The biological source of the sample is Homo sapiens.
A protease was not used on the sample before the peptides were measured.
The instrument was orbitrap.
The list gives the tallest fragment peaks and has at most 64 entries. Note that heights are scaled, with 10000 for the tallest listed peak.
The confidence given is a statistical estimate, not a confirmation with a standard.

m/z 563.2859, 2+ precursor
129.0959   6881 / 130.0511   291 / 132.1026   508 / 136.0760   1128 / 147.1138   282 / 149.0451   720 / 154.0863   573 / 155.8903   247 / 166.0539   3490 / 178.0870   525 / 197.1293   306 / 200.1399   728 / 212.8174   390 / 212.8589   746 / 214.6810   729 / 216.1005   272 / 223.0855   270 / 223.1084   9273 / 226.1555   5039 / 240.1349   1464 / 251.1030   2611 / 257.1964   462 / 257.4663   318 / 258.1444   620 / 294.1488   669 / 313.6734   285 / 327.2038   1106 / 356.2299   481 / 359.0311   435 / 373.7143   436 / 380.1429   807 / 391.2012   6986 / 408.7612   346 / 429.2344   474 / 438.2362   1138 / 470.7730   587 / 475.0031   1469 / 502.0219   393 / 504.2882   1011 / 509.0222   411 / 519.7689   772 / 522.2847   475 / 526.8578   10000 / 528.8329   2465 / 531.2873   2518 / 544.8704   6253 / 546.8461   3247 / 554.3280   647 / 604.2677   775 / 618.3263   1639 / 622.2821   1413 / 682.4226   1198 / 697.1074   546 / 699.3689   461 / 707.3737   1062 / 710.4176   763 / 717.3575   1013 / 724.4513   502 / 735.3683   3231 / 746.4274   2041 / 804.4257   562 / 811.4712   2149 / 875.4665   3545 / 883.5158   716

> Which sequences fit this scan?
SYEKNLPKM[Oxidation] (confident, 99%)

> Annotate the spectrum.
[(166.0539, "y1 +M[Oxidation]"), (294.1488, "y2 +K"), (391.2012, "y3 +P"), (504.2882, "y4 +L"), (618.3263, "y5 +N"), (746.4274, "y6 +K"), (373.7143, "y6²⁺"), (875.4665, "y7 +E"), (438.2362, "y7²⁺"), (519.7689, "y8²⁺ +Y"), (251.1030, "b2 +SY"), (380.1429, "b3 +E"), (622.2821, "b5 +KN"), (735.3683, "b6 +L"), (327.2038, "y3-CH4SO"), (554.3280, "y5-CH4SO"), (682.4226, "y6-CH4SO"), (811.4712, "y7-CH4SO"), (429.2344, "y7-H2O²⁺"), (604.2677, "b5-H2O"), (717.3575, "b6-H2O"), (223.1084, "a2"), (707.3737, "a6"), (531.2873, "prec-CH4SO²⁺"), (226.1555, "int PK"), (240.1349, "int EK-H2O"), (258.1444, "int EK"), (356.2299, "int KNL"), (136.0760, "Y immonium")]